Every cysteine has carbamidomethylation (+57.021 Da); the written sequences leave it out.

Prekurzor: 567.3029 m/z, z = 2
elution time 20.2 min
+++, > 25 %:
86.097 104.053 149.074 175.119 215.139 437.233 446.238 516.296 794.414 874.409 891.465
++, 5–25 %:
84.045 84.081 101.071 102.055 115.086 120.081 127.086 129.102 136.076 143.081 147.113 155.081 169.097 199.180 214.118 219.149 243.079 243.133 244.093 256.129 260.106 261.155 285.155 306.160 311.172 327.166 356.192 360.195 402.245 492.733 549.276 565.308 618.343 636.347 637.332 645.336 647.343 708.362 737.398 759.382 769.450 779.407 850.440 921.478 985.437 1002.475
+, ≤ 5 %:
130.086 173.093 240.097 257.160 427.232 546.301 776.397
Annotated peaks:
* 84.045 = Imm-E-H2O
* 86.097 = Imm-L/I
* 101.071 = Imm-Q
* 102.055 = Imm-E
* 127.086 = int. PG-CO
* 136.076 = Imm-Y
* 155.081 = int. PG
* 173.093 = int. TA
* 175.119 = y1
* 215.139 = a2
* 243.133 = b2
* 256.129 = int. PGT
* 257.160 = y2-NH3
* 327.166 = int. PGTA
* 360.195 = y6-H2O²⁺
* 402.245 = y3
* 437.233 = y8-H2O²⁺
* 446.238 = y8²⁺
* 565.308 = y4
* 636.347 = y5
* 737.398 = y6
* 776.397 = y7-H2O
* 794.414 = y7
* 891.465 = y8
Top hit: LEPGTAYQVR
Estimated confidence: 0.99
Mods: none
Theoretical neutral mass: 1132.5877 Da
Matched intensity: 50%
Backbone bonds with an ion: 7 of 9
Measured neutral mass: 1132.591 Da
Order not shown by the fragments: L1-E2, Q8-V9

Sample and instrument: Comparative proteomics of salivary glands from two phytophagous stink bugs, the invasive brown marmorated stink bug and the native southern green stink bug, to characterise salivary proteins potentially involved in plant-insect interactions. Salivary glands were dissected from mature females of each species and analysed by LC-MS/MS. Sample conditions: material: salivary glands (mature females); extract: soluble protein, trypsin digest. Proteins were proteolysed with trypsin. The mass spectrometer used for acquisition was Q Exactive Plus.